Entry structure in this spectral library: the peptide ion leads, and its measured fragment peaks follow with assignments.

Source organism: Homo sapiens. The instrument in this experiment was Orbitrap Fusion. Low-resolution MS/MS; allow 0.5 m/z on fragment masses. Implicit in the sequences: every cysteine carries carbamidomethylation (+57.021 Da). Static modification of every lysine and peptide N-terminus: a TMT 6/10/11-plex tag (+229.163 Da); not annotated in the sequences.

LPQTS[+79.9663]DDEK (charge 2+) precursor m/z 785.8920
230.1 : 55
315.2 : 62 a(1)
343.2 : 185 b(1)
376.2 : 45 y(1)
487.3 : 14
505.2 : 174 y(2)
543.7 : 54
556.7 : 33
565.8 : 17
568.3 : 44 b(3)
585.1 : 12
602.4 : 14
614.6 : 33 y(8)(2+)
620.3 : 118 y(3)
669.3 : 15 b(4)
672.7 : 14
679.5 : 11
683.4 : 54
688.0 : 28
696.5 : 12
700.0 : 13
704.8 : 14
705.8 : 46
706.8 : 17
707.8 : 21
714.2 : 19
714.8 : 1000
715.6 : 58
719.0 : 28
720.2 : 19
721.9 : 21
722.9 : 24
727.8 : 535
728.7 : 24
741.7 : 15
745.9 : 86
753.4 : 36
755.5 : 15
756.3 : 12
763.9 : 15
767.9 : 30
773.8 : 13
776.8 : 166 p-18(2+)
804.4 : 19 y(5)-98
853.3 : 36 b(6)-98
887.4 : 19
905.2 : 18
924.4 : 18
951.4 : 46 b(6)
968.4 : 63 b(7)-98
986.6 : 14
1003.5 : 17
1066.4 : 76 b(7)
1086.4 : 69
1087.1 : 13
1097.4 : 24 b(8)-98
1112.4 : 42
1120.4 : 12
1130.5 : 223 y(8)-98
1131.3 : 15 y(8)-98 M+1
1195.5 : 16 b(8)
1228.4 : 147 y(8)
1316.6 : 13
1317.6 : 12
ID confidence: probable